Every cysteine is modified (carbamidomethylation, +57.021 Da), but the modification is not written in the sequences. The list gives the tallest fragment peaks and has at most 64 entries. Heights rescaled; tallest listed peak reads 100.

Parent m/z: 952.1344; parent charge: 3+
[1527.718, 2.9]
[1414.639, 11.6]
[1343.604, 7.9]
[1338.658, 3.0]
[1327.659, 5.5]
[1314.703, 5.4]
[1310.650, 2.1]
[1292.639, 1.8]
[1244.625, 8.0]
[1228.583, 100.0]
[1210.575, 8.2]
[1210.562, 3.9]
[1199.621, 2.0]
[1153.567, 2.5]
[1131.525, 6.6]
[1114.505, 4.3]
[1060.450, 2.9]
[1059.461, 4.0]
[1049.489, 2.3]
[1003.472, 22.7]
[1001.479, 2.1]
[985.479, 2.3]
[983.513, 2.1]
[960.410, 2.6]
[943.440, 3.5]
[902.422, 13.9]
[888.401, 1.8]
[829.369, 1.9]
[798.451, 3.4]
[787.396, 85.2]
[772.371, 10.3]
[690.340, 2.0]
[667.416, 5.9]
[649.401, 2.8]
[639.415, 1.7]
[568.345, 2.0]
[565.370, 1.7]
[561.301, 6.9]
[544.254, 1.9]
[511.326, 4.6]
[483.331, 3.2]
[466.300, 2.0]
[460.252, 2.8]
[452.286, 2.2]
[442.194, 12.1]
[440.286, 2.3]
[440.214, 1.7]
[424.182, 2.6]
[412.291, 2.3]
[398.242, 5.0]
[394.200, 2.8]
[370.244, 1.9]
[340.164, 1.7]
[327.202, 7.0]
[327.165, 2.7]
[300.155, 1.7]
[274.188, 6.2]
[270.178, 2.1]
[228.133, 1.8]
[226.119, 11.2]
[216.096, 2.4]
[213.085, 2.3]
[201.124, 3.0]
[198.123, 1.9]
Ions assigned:
ion	m/z
y2+ +VR	274.188
y4+ +GE	460.252
y5+ +T	561.301
y6+ +E	690.340
y7+ +P	787.396
y7++	394.200
y8+ +D	902.422
y9+ +T	1003.472
y10+ +Q	1131.525
y11+ +P	1228.583
y12+ +D	1343.604
y13+ +A	1414.639
y14+ +I	1527.718
b3+ +GVI	270.178
b4+ +G	327.202
b5+ +L	440.286
b6+ +A	511.326
b7+ +G	568.345
b8+ +V	667.416
b9+ +M	798.451
b15+	1327.659
y10-NH3+	1114.505
y11-H2O+	1210.575
b8-H2O+	649.401
b15-NH3+	1310.650
a5+	412.291
a6+	483.331
a8+	639.415
int. PQ-CO	198.123
int. DP	213.085
int. NT	216.096
int. PQ	226.119
int. AGV	228.133
int. IAD	300.155
int. PQT	327.165
int. DPQT	442.194
Top hit: GVIGLAGVMGGANTEIADPQTDPETGEVR
Confidence in the match: 0.99
Molecular formula: C119H196N34O45S
Monoisotopic mass: 2853.3815 Da
Error: -0.0 ppm
Explained intensity: 81%
Bonds covered: 19 of 28
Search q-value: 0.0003
Protein: Phenylalanine--tRNA ligase beta subunit (pheT, A0ABY3ZAC5)
Position in protein: 318-346
Measured neutral mass: 2853.381 Da
Stretches of unproven order: G1-I3, G10-E15, G26-E27, V28-R29

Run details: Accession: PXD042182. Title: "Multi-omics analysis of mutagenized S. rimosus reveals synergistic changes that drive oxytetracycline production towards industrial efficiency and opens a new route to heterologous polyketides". organism=Streptomyces rimosus subsp. rimosus. The sample: material: cells. The proteins had been digested by trypsin. Data acquired on Q Exactive HF. Fragment m/z values are singly charged equivalents where a charge could be assigned, and as recorded otherwise.